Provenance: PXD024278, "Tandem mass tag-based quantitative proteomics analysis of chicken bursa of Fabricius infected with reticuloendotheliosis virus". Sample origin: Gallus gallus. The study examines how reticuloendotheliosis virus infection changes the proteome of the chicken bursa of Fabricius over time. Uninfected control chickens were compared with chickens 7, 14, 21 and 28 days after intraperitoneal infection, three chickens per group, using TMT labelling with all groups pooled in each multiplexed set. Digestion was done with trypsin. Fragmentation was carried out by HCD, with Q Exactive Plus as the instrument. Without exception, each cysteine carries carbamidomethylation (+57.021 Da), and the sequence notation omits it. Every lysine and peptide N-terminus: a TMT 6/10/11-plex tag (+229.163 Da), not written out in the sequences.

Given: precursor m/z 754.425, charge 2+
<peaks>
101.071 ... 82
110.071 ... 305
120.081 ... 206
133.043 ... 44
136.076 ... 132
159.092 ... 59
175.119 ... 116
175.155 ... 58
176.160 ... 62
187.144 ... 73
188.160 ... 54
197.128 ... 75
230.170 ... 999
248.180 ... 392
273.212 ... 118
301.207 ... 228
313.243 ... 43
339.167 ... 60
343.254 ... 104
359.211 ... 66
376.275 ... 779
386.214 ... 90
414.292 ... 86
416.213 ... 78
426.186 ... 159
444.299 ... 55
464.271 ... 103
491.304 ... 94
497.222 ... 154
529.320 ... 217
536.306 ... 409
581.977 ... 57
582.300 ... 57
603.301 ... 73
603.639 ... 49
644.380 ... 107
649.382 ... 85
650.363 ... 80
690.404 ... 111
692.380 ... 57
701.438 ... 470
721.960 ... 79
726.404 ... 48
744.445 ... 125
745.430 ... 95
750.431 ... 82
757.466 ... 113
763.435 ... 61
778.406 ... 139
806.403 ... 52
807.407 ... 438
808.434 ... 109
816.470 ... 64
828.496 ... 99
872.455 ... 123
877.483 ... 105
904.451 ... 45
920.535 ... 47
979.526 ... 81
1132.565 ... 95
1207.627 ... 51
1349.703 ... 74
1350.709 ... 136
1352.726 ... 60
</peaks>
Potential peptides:
* AIDYDPLDK (confidence 99%)
PTMs: only the fixed ones
Elemental formula: C63[13C]8H112N12[15N]2O21
Marked peaks:
* 136.076 = imm. Y
* 230.170 = tag ion
* 273.212 = a1
* 301.207 = b1
* 376.275 = y1
* 414.292 = b2
* 491.304 = y2
* 529.320 = b3
* 692.380 = b4
* 701.438 = y4
* 745.430 = parent-H2O^2
* 807.407 = b5
* 816.470 = y5
* 904.451 = b6
* 979.526 = y6
* 1132.565 = b8
* 1207.627 = y8